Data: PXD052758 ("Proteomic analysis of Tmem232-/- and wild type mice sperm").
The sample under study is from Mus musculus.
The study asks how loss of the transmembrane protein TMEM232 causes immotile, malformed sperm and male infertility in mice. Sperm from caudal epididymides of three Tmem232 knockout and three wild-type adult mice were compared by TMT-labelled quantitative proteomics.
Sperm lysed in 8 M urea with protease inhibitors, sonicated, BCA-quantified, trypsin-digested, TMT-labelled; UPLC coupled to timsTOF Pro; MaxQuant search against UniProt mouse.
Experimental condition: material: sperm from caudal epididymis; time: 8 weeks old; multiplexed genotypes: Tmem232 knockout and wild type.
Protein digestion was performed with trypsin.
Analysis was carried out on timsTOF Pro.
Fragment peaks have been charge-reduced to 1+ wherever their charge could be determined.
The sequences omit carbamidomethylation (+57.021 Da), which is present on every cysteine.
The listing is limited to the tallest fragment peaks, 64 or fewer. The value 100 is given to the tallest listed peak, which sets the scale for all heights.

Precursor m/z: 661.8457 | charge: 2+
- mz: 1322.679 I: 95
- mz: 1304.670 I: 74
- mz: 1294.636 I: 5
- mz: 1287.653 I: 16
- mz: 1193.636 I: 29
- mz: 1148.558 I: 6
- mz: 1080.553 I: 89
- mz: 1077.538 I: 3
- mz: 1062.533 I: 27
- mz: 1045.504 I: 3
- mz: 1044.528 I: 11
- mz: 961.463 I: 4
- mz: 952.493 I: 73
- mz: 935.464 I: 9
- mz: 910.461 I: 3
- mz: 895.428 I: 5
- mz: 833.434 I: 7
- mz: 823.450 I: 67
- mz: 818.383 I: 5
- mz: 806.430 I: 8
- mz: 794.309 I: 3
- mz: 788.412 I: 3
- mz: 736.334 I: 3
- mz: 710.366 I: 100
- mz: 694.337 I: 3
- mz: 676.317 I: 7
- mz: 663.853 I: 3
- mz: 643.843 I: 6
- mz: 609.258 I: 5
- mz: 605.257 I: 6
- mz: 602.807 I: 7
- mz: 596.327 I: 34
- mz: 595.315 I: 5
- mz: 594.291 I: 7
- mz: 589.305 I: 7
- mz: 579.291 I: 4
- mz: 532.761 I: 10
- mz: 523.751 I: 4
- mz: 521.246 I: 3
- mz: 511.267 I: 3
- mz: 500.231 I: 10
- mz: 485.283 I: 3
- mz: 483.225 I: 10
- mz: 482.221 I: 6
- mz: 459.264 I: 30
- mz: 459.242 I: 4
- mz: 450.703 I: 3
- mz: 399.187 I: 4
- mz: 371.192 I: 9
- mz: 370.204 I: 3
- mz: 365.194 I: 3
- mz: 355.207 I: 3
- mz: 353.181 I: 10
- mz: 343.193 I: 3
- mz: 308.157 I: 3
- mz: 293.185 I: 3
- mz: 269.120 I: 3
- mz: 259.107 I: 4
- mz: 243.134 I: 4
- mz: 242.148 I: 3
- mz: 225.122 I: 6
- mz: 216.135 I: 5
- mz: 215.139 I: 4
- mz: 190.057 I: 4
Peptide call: EIQEINHNVAR - confident, 99%
Chemical formula: C55H91N19O19 | Mass error: +2.3 ppm | Explained intensity: 70% | Backbone bonds with an ion: 9 of 10 | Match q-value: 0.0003 | Source protein: Tektin-1 (Tekt1, Q9DAJ2) | Organism: Mus musculus | Neutral mass: 1321.677 Da
Matched peaks: y4 at 459.264, y5 at 596.327, y6 at 710.366, y7 at 823.450, y8 at 952.493, y9 at 1080.553, y10 at 1193.636, b2 at 243.134, b3 at 371.192, b4 at 500.231, b9 at 1077.538, b10 at 1148.558, y7-NH3 at 806.430, y8-NH3 at 935.464, y9-H2O at 1062.533, b2-H2O at 225.122, b3-H2O at 353.181, b4-H2O at 482.221, b5-H2O at 595.315, a2 at 215.139, a3 at 343.193, precursor at 1322.679, internal IQ at 242.148, internal INH at 365.194